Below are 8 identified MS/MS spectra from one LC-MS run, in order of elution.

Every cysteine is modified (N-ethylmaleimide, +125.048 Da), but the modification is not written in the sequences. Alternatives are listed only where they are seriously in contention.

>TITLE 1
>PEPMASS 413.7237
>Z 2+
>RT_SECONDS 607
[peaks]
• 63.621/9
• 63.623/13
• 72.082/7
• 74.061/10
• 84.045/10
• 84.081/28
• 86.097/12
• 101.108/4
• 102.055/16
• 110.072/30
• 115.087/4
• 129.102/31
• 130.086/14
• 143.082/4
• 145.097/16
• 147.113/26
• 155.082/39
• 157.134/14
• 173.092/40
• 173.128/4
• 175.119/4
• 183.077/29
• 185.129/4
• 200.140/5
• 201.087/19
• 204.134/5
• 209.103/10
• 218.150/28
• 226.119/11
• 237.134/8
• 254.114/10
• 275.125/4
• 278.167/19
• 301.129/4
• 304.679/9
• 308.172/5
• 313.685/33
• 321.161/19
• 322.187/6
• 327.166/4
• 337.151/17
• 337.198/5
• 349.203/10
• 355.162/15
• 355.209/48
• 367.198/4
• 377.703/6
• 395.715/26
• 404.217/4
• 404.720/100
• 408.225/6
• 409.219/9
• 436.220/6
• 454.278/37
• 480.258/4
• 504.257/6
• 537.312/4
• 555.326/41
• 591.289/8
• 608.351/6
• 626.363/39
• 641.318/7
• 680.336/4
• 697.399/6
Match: EAATVHAK 0.99
Modifications: none
Share of listed intensity explained: 74%
Protein's organism: Drosophila melanogaster
Peak identities: Imm-V (72.08) | Imm-T (74.06) | Imm-E-H2O (84.05) | Imm-K-NH3 (84.08) | Imm-K (101.11) | a1 (102.06) | Imm-H (110.07) | AA-CO internal (115.09) | y1-H2O (129.10) | y1-NH3 (130.09) | AA internal (143.08) | y1 (147.11) | a2 (173.09) | b2-H2O (183.08) | y2-H2O (200.14) | b2 (201.09) | HA internal (209.10) | y2 (218.15) | VH internal (237.13) | b3-H2O (254.11) | y5++ (278.17) | y6-H2O++ (304.68) | VHA internal (308.17) | y6++ (313.69) | y3-H2O (337.20) | y7++ (349.20) | b4-H2O (355.16) | y3 (355.21) | precursor-H2O++ (404.72) | ATVH internal (409.22) | y4 (454.28) | y5-H2O (537.31) | y5 (555.33) | b6-H2O (591.29) | y6-H2O (608.35) | y6 (626.36) | b7 (680.34) | y7 (697.40)

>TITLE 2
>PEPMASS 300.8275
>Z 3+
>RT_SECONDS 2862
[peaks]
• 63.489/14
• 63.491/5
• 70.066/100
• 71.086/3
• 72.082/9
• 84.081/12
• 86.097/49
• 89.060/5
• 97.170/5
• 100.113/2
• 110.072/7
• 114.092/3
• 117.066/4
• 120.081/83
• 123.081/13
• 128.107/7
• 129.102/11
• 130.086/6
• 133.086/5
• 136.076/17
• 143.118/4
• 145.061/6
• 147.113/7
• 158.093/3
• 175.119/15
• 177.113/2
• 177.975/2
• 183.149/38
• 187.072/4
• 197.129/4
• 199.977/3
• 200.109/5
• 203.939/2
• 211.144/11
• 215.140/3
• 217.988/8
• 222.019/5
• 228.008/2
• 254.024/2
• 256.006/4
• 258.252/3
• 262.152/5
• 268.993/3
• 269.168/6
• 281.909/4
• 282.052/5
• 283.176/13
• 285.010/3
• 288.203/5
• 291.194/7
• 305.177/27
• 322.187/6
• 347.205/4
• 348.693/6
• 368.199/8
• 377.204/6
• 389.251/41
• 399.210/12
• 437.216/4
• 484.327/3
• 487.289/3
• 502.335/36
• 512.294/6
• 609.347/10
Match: FGSPLHSR 0.99
Modifications: none
Share of listed intensity explained: 56%
Protein's organism: Drosophila melanogaster
Peak identities: Imm-P (70.07) | Imm-L/I (86.10) | Imm-H (110.07) | GS-CO internal (117.07) | Imm-F (120.08) | GS internal (145.06) | y1-NH3 (158.09) | y1 (175.12) | PL-CO internal (183.15) | y3++ (200.11) | PL internal (211.14) | y2 (262.15) | y5++ (305.18) | y6++ (348.69) | y7-H2O++ (368.20) | y7++ (377.20) | y3 (399.21) | y4 (512.29) | y5 (609.35)

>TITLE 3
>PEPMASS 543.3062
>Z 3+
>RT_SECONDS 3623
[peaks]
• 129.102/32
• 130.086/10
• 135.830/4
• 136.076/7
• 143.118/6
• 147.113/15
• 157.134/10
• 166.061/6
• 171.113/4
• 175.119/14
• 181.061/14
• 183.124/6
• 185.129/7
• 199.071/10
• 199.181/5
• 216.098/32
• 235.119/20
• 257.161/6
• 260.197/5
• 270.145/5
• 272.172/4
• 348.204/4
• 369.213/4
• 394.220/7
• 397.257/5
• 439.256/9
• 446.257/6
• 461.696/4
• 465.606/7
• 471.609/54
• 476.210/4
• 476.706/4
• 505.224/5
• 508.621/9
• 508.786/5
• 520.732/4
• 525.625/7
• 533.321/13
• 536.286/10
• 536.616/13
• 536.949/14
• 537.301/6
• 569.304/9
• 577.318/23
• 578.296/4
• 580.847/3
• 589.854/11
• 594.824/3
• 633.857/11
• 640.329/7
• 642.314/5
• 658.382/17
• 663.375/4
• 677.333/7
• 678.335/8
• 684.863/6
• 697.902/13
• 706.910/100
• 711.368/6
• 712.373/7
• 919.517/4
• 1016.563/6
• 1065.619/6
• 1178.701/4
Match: SQPHLVGIRQDHIK 0.99
Modifications: none
Share of listed intensity explained: 51%
Protein's organism: Drosophila melanogaster
Peak identities: y1-H2O (129.10) | y1-NH3 (130.09) | y1 (147.11) | b2-NH3 (199.07) | b2 (216.10) | y2 (260.20) | PHL internal (348.20) | y3 (397.26) | y11+++ (439.26) | y7-H2O++ (446.26) | y12+++ (471.61) | precursor-H2O+++ (537.30) | y10-H2O++ (580.85) | y10++ (589.85) | y11++ (658.38) | b12++ (684.86) | y12-H2O++ (697.90) | y12++ (706.91) | y9 (1065.62) | y10 (1178.70)

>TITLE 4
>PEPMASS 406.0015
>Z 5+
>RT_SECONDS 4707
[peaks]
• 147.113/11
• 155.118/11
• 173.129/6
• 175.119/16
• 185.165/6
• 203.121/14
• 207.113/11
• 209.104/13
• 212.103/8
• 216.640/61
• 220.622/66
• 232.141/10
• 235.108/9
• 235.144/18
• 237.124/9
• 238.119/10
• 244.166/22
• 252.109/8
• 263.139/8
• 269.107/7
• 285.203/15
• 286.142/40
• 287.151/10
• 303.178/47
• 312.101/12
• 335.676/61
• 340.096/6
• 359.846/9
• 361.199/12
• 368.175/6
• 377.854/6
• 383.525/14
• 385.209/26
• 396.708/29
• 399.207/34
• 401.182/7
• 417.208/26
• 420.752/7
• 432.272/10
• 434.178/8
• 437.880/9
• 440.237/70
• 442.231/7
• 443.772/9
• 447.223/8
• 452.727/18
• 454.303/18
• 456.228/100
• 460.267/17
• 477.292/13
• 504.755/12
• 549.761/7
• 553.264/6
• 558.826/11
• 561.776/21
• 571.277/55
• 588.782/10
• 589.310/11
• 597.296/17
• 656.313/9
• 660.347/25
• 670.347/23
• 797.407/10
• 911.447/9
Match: FRGVEAHNPNAYVMHAGR 0.99
Modifications: none
Share of listed intensity explained: 70%
Protein's organism: Drosophila melanogaster
Peak identities: y1 (175.12) | AY-CO internal (207.11) | AH internal (209.10) | NP internal (212.10) | y4++ (220.62) | y2 (232.14) | AY internal (235.11) | YV-CO internal (235.14) | HN internal (252.11) | YV internal (263.14) | MH internal (269.11) | y5++ (286.14) | b2-NH3 (287.15) | y3 (303.18) | y6++ (335.68) | b3 (361.20) | VMH internal (368.18) | b7++ (399.21) | y7++ (417.21) | a4 (432.27) | y4 (440.24) | b8-H2O++ (447.22) | y8++ (452.73) | b8++ (456.23) | b4 (460.27) | b9++ (504.76) | y10-NH3++ (549.76) | b10-NH3++ (553.26) | b10++ (561.78) | y5 (571.28) | b11-NH3++ (588.78) | b5 (589.31) | b11++ (597.30) | b6 (660.35) | y6 (670.35) | b7 (797.41) | b8 (911.45)

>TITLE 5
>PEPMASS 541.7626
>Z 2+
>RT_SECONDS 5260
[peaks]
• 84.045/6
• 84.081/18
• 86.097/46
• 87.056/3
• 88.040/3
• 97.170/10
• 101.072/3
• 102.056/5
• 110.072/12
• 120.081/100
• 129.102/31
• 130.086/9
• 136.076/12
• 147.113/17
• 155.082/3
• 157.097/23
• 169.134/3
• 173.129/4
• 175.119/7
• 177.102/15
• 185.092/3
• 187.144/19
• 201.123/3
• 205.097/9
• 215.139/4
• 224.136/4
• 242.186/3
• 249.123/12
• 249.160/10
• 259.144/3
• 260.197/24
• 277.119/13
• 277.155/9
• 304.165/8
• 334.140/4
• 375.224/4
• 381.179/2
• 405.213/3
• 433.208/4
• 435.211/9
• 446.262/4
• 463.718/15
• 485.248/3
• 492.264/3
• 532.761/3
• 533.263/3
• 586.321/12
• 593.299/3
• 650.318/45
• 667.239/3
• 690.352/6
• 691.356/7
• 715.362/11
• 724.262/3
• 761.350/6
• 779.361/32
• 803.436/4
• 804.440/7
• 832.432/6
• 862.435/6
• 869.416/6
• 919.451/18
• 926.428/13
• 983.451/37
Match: VGFEGM(ox)ADLK 0.99
Modifications: oxidation on M6
Share of listed intensity explained: 77%
Protein's organism: Drosophila melanogaster
Peak identities: Imm-E-H2O (84.05) | Imm-K-NH3 (84.08) | Imm-L/I (86.10) | Imm-D (88.04) | Imm-E (102.06) | Imm-F (120.08) | a2 (129.10) | y1-NH3 (130.09) | y1 (147.11) | b2 (157.10) | GF-CO internal (177.10) | GF internal (205.10) | y2-H2O (242.19) | FE-CO internal (249.12) | y2 (260.20) | FE internal (277.12) | b3 (304.17) | GFE internal (334.14) | y3 (375.22) | y7-H2O++ (381.18) | a4 (405.21) | b4 (433.21) | y4 (446.26) | y8++ (463.72) | precursor-H2O++ (532.76) | precursor-H2O++ isotope (533.26) | y6-CH4SO (586.32) | y5 (593.30) | y6 (650.32) | y7-CH4SO (715.36) | y7-H2O (761.35) | y7 (779.36) | y8-CH4SO (862.44) | y9-CH4SO (919.45) | y8 (926.43) | y9 (983.45)

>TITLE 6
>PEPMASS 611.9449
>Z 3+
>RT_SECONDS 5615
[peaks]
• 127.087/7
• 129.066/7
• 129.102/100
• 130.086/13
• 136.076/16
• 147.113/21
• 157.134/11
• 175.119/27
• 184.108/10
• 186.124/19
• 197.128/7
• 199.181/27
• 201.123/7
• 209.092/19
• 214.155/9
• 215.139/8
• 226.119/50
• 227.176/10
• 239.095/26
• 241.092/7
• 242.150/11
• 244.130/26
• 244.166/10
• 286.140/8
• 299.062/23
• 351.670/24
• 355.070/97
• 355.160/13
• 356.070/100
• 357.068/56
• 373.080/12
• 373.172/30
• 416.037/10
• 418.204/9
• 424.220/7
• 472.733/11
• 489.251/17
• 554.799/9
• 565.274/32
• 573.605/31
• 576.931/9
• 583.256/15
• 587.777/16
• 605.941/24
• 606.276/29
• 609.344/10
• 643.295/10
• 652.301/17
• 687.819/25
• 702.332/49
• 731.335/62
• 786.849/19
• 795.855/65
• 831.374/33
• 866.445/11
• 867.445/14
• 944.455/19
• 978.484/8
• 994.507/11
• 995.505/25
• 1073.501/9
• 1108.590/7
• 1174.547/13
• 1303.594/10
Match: DKESAETELEHFNER 0.99
Modifications: none
Share of listed intensity explained: 45%
Protein's organism: Drosophila melanogaster
Peak identities: y1 (175.12) | b2-H2O (226.12) | b2 (244.13) | y5++ (351.67) | b3-H2O (355.16) | b3 (373.17) | y3 (418.20) | y7++ (472.73) | y4 (565.27) | y14+++ (573.61) | y9++ (587.78) | precursor-H2O+++ (605.94) | precursor-NH3+++ (606.28) | y10-H2O++ (643.30) | y10++ (652.30) | y11++ (687.82) | y5 (702.33) | y12++ (731.34) | y13-H2O++ (786.85) | y13++ (795.86) | y6 (831.37) | y7 (944.46) | y8 (1073.50) | y9 (1174.55) | y10 (1303.59)

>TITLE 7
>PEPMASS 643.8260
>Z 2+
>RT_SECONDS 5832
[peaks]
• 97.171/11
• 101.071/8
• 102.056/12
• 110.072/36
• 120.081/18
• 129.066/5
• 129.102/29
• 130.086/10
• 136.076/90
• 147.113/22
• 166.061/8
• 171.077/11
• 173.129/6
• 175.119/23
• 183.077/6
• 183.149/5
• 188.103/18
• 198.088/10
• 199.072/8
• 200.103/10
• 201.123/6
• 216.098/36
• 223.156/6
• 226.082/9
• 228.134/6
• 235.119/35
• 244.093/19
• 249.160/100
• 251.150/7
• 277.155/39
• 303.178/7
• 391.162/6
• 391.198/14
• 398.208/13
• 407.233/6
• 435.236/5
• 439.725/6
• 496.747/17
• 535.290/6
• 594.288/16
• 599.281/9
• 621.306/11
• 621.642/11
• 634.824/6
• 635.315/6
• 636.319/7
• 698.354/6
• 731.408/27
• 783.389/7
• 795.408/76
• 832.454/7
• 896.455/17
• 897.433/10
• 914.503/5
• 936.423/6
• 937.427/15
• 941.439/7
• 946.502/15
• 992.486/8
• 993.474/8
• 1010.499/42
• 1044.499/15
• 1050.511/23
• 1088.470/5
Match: YLNTPYQM(ox)IK 0.99
Modifications: oxidation on M8
Share of listed intensity explained: 62%
Protein's organism: Drosophila melanogaster
Peak identities: Imm-Q (101.07) | y1-H2O (129.10) | y1-NH3 (130.09) | Imm-Y (136.08) | y1 (147.11) | NT-CO internal (188.10) | NT-H2O internal (198.09) | NT internal (216.10) | LN internal (228.13) | a2 (249.16) | b2 (277.16) | b3 (391.20) | y6++ (398.21) | y3 (407.23) | y7-H2O++ (439.73) | y8-H2O++ (496.75) | y4 (535.29) | precursor-H2O++ (634.82) | precursor-NH3++ (635.32) | y5 (698.35) | y6-CH4SO (731.41) | y6 (795.41) | y7-CH4SO (832.45) | y7 (896.46) | y8-CH4SO (946.50) | y8-H2O (992.49) | y8-NH3 (993.47) | y8 (1010.50)
Likely also present: NEFNFEATTSK/2 at m/z 644.30, with b2 (244.09) | b3 (391.16) | y6 (636.32) | y7 (783.39) | y8 (897.43) | y9 (1044.50)

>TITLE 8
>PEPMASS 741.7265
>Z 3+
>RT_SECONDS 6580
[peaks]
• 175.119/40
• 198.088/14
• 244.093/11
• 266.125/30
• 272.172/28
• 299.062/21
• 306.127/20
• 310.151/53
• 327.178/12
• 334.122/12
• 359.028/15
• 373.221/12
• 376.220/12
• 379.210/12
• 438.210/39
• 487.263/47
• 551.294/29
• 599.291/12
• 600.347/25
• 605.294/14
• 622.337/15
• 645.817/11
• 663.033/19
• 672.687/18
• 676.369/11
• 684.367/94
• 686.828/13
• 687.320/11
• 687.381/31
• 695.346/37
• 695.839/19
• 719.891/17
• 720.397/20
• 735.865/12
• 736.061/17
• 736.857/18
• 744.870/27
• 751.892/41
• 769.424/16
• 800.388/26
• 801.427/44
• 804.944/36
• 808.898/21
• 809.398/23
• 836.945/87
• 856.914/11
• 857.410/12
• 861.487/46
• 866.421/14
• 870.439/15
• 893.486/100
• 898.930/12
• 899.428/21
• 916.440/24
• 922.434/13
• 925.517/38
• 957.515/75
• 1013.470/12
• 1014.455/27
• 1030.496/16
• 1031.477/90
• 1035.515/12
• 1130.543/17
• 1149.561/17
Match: TAHQLAVLVTPNVSQAM(ox)RDR 0.90
Modifications: oxidation on M17
Share of listed intensity explained: 50%
Peak identities: y1 (175.12) | b3 (310.15) | HQL internal (379.21) | b4 (438.21) | b5 (551.29) | b6 (622.34) | y11++ (645.82) | y18+++ (684.37) | y12++ (695.35) | y13-CH4SO++ (719.89) | precursor-CH4SO+++ (720.40) | y13++ (751.89) | y14-CH4SO++ (769.42) | y14++ (801.43) | y15-CH4SO++ (804.94) | y15++ (836.95) | y16-CH4SO++ (861.49) | y16++ (893.49) | y17-CH4SO++ (925.52) | y17++ (957.52)

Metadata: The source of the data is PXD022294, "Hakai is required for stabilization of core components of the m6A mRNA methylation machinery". The sample under study is from Drosophila melanogaster. Experimental condition: strain: S2R+; material: cells; genotype: control knockdown (lacZ dsRNA). Digestion was done with trypsin. Mass spectrometer: Q Exactive Plus. Fragmentation method: HCD.